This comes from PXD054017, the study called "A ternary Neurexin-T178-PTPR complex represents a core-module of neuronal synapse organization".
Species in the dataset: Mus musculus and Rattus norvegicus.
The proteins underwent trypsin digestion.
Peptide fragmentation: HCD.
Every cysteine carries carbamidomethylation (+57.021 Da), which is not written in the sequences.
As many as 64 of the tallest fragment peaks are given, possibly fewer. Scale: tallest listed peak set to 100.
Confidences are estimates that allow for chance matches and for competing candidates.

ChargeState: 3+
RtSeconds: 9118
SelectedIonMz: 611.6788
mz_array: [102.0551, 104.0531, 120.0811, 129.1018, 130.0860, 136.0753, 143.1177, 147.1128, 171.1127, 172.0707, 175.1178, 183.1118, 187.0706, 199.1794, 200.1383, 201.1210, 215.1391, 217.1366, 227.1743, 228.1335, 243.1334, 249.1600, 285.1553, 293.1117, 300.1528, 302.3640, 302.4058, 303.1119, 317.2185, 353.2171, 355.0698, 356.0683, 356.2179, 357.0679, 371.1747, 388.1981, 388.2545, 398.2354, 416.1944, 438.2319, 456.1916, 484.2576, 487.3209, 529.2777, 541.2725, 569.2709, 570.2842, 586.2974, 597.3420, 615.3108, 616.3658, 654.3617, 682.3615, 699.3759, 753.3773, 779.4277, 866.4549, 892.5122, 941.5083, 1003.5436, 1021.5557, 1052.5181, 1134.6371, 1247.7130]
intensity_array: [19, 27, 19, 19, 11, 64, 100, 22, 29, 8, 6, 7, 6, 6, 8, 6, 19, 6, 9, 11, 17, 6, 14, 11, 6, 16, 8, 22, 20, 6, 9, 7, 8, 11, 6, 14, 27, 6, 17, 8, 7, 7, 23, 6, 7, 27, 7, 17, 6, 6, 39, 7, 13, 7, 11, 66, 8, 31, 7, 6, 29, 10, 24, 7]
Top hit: GLMGNIIIELYEVAGIK (0.99)
Modifications: none | Elemental formula: C84H141N19O24S | Mass error: +1.5 ppm | Bonds covered: 11 of 16 | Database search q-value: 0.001 | Protein: VPS10 domain-containing receptor SorCS3 (Sorcs3, Q8VI51) | Protein's organism: Mus musculus | Measured neutral mass: 1832.015 Da | Order not shown by the fragments: G1-L2, M3-I6, G15-I16
Ion assignments: Imm-E = 102.06; Imm-M = 104.05; y1-H2O = 129.10; y1-NH3 = 130.09; Imm-Y = 136.08; a2 = 143.12; y1 = 147.11; b2 = 171.11; internal GN = 172.07; internal II-CO = 199.18; internal NI-CO = 200.14; internal IE-CO = 215.14; internal II = 227.17; internal NI = 228.13; internal IE = 243.13; internal GNI = 285.16; internal YE = 293.11; internal EVA = 300.15; internal MGN = 303.11; y3 = 317.22; internal IIE = 356.22; y4 = 388.25; internal GNII = 398.24; internal LMGN = 416.19; b5-NH3 = 456.19; y5 = 487.32; b6-NH3 = 569.27; b6-NH3 isotope = 570.28; b6 = 586.30; y6 = 616.37; b7-NH3 = 682.36; b7 = 699.38; y7 = 779.43; y8 = 892.51; b9 = 941.51; y9-H2O = 1003.54; y9 = 1021.56; y10 = 1134.64; y11 = 1247.71